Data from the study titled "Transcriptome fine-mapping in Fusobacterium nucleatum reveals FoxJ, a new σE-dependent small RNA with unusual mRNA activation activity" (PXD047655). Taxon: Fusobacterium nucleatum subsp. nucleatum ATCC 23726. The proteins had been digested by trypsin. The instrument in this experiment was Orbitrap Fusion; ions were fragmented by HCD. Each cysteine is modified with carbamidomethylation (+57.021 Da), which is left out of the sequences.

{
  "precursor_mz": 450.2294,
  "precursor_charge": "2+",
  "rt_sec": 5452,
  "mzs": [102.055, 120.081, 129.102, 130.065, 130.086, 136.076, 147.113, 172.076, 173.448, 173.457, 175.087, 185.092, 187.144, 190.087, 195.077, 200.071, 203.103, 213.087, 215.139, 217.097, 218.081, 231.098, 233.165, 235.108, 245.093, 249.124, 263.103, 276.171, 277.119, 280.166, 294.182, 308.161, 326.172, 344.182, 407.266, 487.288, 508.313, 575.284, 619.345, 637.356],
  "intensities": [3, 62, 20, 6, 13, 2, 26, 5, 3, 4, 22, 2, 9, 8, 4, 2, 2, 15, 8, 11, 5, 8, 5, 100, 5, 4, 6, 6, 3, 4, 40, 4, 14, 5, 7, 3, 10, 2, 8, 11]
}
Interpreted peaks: 147.113: y1; 294.182: y2; 407.266: y3; 508.313: y4; 637.356: y5; 263.103: b2; 129.102: y1-H2O; 130.086: y1-NH3; 276.171: y2-H2O; 619.345: y5-H2O; 245.093: b2-H2O; 235.108: a2; 187.144: int. TL-CO; 203.103: int. ET-CO; 213.087: int. ET-H2O; 215.139: int. TL; 231.098: int. ET; 249.124: int. FE-CO; 277.119: int. FE; 326.172: int. ETL-H2O; 344.182: int. ETL; 102.055: Imm-E; 120.081: Imm-F
Peptide matches:
- DFETLFK: confident
Chemical formula: C43H62N8O13 | Monoisotopic mass: 898.4436 Da | Precursor error: +0.7 ppm | Bonds covered: 5 of 6 | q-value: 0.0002 | From protein: Glycosyltransferase, group 1 family protein (HMPREF0397_0424, D5RB39) | Residues: 230-236 | Species: Fusobacterium nucleatum | Precursor neutral mass: 898.444 Da